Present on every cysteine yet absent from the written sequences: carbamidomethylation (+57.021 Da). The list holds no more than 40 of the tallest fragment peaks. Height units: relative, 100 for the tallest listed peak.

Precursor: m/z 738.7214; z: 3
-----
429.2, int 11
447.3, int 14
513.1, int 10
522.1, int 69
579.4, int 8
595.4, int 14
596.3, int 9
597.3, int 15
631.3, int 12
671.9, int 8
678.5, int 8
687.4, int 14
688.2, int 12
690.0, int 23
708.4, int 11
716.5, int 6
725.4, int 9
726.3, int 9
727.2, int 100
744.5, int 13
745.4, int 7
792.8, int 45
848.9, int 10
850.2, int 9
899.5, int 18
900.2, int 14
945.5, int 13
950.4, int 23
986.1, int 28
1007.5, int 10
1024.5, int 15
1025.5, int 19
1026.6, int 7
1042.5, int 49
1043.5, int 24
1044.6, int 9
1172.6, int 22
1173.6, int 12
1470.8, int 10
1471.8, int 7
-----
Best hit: FPATTLIPPSFPGYYDKTAK
Confidence in the match: 0.99
Molecular formula: C107H156N22O29 | Error: +0.7 ppm | Explained intensity: 61% | Cleavages seen: 12 of 19 | Source protein: Peptide/nickel transport system substrate-binding protein (HNR31_003217, A0A7W0C114) | Protein positions: 375-394
Explained peaks:
- y9^2, 522.1
- y9, 1042.5
- y14^2, 792.8
- y9+i, 1043.5
- y19^3, 690.0
- y17^2, 950.4
- b11, 1172.6
- y16^2, 899.5
- y9-H2O, 1024.5
- y12^2, 687.4
- y10^2, 595.4
- y4, 447.3
- b7, 744.5
- y8, 945.5
- b11+i, 1173.6
- b6, 631.3
- y6-NH3, 708.4
- y13, 1470.8
- y15^2, 848.9
- b10-H2O, 1007.5
- y6, 725.4
- y12-H2O^2, 678.5
- a7, 716.5

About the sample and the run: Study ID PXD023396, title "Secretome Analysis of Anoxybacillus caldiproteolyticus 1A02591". Taxon: Thermaerobacillus caldiproteolyticus. Recorded for this sample: strain: 1A02591; material: culture supernatant (secretome); medium: casein medium (0.3% casein, 0.2% yeast extract, artificial seawater, pH 7.5); time: 12 h growth at 55°C; extract: TCA/acetone precipitated proteins, trypsin digest; genome: JAEILW000000000. The protease used was trypsin. Instrument: LTQ Orbitrap Elite (fragmentation by CID). Low-resolution MS/MS; allow 0.5 m/z on fragment masses.